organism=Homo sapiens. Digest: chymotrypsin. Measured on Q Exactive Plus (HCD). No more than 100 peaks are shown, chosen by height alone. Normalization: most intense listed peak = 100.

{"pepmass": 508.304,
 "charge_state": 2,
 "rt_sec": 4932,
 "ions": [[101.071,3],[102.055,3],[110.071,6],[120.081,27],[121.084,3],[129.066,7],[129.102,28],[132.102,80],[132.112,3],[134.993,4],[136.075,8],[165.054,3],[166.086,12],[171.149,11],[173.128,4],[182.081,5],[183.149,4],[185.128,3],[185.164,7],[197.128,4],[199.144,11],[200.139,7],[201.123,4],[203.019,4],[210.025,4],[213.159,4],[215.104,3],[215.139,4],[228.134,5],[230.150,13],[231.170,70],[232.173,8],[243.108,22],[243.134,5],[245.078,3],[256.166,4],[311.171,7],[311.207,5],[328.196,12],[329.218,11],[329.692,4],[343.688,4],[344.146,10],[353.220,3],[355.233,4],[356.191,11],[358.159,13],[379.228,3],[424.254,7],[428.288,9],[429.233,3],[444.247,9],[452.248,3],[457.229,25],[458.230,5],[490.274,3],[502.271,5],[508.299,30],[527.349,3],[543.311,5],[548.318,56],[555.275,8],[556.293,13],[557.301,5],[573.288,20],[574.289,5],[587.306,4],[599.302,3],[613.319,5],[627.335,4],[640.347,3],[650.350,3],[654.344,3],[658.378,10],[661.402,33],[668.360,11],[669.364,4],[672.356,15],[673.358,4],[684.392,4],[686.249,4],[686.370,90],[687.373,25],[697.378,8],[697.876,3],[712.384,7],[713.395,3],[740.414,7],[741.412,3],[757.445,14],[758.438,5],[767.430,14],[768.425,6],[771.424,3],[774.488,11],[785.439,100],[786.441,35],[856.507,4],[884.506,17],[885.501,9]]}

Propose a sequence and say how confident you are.
TKVDEIVVL (99%)

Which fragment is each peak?
102.06 (immonium E), 132.10 (y1), 171.15 (internal VV-28), 199.14 (internal VV), 213.16 (y2-18), 215.10 (internal VD), 215.14 (internal EI-28), 230.15 (b2), 231.17 (y2), 232.17 (y2 isotope), 243.13 (internal EI), 245.08 (internal DE), 311.21 (b3-18), 329.22 (b3), 343.69 (b6^2+), 344.15 (internal VDE), 358.16 (internal DEI), 444.25 (b4), 457.23 (internal VDEI), 458.23 (internal VDEI isotope), 555.28 (b5-18), 573.29 (b5), 574.29 (b5 isotope), 658.38 (a6), 668.36 (b6-18), 669.36 (b6-18 isotope), 686.37 (b6), 687.37 (b6 isotope), 757.45 (a7), 767.43 (b7-18), 785.44 (b7), 786.44 (b7 isotope), 856.51 (a8), 884.51 (b8)

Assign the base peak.
m/z 785.439 represents b7, namely the first 7 residues (TKVDEIV), charge 1+.

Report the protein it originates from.
Flotillin-2 (FLOT2, Q14254), residues 376 to 384.

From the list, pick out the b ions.
b2, b3, b4, b5, b6, b7 and b8.